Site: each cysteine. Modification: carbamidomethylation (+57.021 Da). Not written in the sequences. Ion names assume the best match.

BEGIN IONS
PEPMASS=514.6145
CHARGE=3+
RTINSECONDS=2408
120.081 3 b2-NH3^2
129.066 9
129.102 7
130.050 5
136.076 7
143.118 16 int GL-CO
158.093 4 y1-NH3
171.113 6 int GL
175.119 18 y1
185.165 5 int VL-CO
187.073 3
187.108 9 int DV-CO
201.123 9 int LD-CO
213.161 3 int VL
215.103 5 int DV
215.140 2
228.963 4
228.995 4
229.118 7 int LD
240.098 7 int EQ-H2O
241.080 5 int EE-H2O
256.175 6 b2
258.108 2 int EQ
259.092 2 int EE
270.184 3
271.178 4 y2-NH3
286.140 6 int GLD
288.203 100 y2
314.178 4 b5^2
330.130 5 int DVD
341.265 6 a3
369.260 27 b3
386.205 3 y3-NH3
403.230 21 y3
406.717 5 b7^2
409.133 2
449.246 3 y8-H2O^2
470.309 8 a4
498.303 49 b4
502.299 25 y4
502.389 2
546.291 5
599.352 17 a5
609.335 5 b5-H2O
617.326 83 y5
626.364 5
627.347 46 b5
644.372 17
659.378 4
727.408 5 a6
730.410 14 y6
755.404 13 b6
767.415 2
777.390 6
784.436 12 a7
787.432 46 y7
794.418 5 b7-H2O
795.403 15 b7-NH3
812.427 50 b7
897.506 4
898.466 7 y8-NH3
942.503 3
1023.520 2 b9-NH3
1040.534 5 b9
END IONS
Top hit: RVLEEQGLDVDIR - confident, 99%
Mods: none; Formula: C65H112N20O23; Calculated mass: 1540.8209 Da; Mass error: +0.5 ppm; Share of listed intensity explained: 88%; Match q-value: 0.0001

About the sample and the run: Sample conditions: organism: Metallosphaera javensis; material: whole cells; treatment: none (host monoculture). The proteins underwent trypsin digestion. Peptides were fragmented with HCD and the spectra were recorded on Orbitrap Exploris 480.